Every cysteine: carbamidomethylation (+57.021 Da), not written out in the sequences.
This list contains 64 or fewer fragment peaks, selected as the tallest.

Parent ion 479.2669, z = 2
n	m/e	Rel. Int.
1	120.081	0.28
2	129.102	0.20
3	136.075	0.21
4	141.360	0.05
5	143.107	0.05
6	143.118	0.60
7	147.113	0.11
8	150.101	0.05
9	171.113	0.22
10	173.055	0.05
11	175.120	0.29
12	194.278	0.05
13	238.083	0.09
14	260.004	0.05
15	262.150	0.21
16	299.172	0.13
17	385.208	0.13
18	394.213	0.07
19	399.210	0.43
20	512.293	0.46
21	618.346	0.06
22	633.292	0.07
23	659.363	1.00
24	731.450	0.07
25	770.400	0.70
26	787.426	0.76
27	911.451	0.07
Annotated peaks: 120.081 is imm(F), 143.118 is a2, 171.113 is b2, 175.120 is y1, 262.150 is y2, 299.172 is b3, 385.208 is y6-H2O^2, 394.213 is y6^2, 399.210 is y3, 512.293 is y4, 659.363 is y5, 770.400 is y6-NH3, 787.426 is y6
Ranked matches:
1. GLQFLHSR	near certain, 99%
Precursor error: +0.1 ppm; Bonds covered: 6 of 7; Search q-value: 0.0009

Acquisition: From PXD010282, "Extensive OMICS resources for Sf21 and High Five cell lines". Species listed for the study: Spodoptera frugiperda and Trichoplusia ni. Sample conditions: strain: High Five; material: cells; extract: tryptic peptides, high pH reversed-phase prefractionated; method: MaxQuant Andromeda peak list, HCD FTMS. Digestion: trypsin. These are deconvoluted peaks, so an ion of higher charge, the precursor included, can appear at its 1+ m/z.